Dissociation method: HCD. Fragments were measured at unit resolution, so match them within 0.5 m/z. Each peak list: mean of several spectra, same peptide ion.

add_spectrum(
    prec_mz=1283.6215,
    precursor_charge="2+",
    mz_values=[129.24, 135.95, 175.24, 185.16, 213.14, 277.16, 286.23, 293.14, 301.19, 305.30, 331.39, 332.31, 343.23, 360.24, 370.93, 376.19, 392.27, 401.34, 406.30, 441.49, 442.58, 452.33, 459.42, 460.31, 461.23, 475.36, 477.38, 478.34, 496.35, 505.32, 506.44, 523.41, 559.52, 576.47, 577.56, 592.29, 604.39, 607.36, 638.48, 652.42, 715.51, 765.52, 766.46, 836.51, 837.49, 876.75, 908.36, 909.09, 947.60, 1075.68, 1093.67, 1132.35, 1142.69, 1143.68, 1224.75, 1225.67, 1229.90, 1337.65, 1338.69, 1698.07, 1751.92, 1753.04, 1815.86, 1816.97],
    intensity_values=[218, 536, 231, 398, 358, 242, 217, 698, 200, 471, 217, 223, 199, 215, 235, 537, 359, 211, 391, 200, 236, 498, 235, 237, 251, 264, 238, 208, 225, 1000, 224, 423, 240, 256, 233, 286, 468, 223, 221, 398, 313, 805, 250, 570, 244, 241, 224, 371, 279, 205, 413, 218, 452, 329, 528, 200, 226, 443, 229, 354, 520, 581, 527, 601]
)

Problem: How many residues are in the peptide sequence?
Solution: 23 residues in total.

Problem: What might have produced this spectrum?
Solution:
1) VLYEVFPM(ox)SFLMEQAGGQAFTGK (confident)

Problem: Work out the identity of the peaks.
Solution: 129.24 = y1-H2O, 135.95 = immonium Y, 185.16 = a2, 213.14 = b2, 305.30 = y3, 376.19 = b3, 452.33 = y4, 477.38 = a4, 505.32 = b4, 506.44 = b4 isotope, 523.41 = y5, 576.47 = a5, 604.39 = b5, 765.52 = y8, 766.46 = y8 isotope, 836.51 = y9, 837.49 = y9 isotope, 908.36 = y17^2+, 947.60 = y10-NH3, 1075.68 = y11-H2O, 1093.67 = y11, 1224.75 = y12, 1225.67 = y12 isotope, 1229.90 = b10, 1337.65 = y13, 1338.69 = y13 isotope, 1815.86 = y17, 1816.97 = y17 isotope

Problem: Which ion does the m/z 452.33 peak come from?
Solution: m/z 452.33 is y4: the last 4 residues (FTGK), charge 1+.

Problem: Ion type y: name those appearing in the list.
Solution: y3, y4, y5, y8, y9, y11, y12, y13 and y17.